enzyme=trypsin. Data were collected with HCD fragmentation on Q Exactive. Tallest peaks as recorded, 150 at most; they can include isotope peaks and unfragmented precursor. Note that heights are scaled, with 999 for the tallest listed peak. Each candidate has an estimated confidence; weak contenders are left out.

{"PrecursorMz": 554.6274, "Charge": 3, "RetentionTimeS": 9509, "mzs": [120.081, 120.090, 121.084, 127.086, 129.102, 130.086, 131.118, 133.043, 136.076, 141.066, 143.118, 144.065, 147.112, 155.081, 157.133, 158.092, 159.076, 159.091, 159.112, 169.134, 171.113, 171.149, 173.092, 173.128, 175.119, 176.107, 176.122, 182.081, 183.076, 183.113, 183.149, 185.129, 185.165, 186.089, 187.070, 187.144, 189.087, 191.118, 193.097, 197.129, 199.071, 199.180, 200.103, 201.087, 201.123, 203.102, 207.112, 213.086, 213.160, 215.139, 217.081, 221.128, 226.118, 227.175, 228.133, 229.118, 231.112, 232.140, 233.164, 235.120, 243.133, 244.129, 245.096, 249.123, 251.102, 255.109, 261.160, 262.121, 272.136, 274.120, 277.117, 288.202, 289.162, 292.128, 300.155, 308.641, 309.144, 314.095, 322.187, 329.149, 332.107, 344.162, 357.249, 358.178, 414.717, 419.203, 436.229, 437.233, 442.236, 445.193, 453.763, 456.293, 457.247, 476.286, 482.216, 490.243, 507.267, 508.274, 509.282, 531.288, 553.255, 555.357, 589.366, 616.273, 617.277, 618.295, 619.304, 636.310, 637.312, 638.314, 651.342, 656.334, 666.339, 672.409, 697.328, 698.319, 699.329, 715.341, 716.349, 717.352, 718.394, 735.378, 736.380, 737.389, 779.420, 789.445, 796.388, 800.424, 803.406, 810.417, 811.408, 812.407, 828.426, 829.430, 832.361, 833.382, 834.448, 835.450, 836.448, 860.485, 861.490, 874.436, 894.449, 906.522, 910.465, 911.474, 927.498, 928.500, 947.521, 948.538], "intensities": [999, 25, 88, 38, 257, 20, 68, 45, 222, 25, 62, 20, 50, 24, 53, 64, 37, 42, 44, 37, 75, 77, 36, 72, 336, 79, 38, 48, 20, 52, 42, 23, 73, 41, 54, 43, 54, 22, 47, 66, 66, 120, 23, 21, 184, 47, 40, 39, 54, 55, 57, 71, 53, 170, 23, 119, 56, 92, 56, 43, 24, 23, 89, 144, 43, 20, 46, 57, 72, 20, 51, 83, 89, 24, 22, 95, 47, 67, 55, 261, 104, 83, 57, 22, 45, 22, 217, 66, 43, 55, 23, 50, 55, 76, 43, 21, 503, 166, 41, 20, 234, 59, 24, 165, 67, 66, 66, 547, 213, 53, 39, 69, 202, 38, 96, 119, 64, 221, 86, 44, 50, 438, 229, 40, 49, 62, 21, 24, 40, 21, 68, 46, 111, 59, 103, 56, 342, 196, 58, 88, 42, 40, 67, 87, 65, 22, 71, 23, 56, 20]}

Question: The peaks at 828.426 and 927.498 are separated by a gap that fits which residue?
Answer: The peaks are 99.072 apart, matching valine (V) with residue mass 99.068.

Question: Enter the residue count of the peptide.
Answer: 15 residues in total.

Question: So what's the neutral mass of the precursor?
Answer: 1660.860 Da, from (m/z − 1.00728) × 3.

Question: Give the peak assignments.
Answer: 175.12: y1 +R, 289.16: y2 +N, 436.23: y3 +F, 507.27: y4 +A, 636.31: y5 +E, 735.38: y6 +V, 834.45: y7 +V, 947.52: y8 +L, 171.11: b2 +LG, 616.27: b6, 715.34: b7 +V, 828.43: b8 +L, 927.50: b9 +V, 158.09: y1-17, 272.14: y2-17, 419.20: y3-17, 490.24: y4-17, 618.30: y5-18, 651.34: b7-64, 697.33: b7-18, 698.32: b7-17, 810.42: b8-18, 811.41: b8-17, 910.47: b9-17, 143.12: a2, 173.09: internal EA-28, 183.08: internal EA-18, 185.17: internal VL-28, 201.09: internal EA, 201.12: internal VE-28, 213.16: internal VL, 229.12: internal VE, 245.10: internal PM(ox), 262.12: internal FN, 300.16: internal VEA, 344.16: internal PM(ox)V, 457.25: internal PM(ox)VL, 120.08: imm F, 121.08: imm F M+1, 176.12: y1 M+1, 437.23: y3 M+1, 508.27: y4 M+1, 509.28: y4 M+2, 617.28: b6 M+1, 637.31: y5 M+1, 638.31: y5 M+2, 716.35: b7 M+1, 717.35: b7 M+2, 736.38: y6 M+1, 737.39: y6 M+2, 812.41: b8-17 M+1, 829.43: b8 M+1, 835.45: y7 M+1, 836.45: y7 M+2, 911.47: b9-17 M+1, 928.50: b9 M+1

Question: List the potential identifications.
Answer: LGNSPM(ox)VLVVEAFNR
Confidence in the match: 0.99

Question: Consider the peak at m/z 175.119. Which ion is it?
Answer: m/z 175.119: y1, the last residue (R), charge 1+.

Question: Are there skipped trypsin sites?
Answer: None present.

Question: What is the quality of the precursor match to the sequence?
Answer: The theoretical m/z is 554.6275, which gives an error of -0.2 ppm.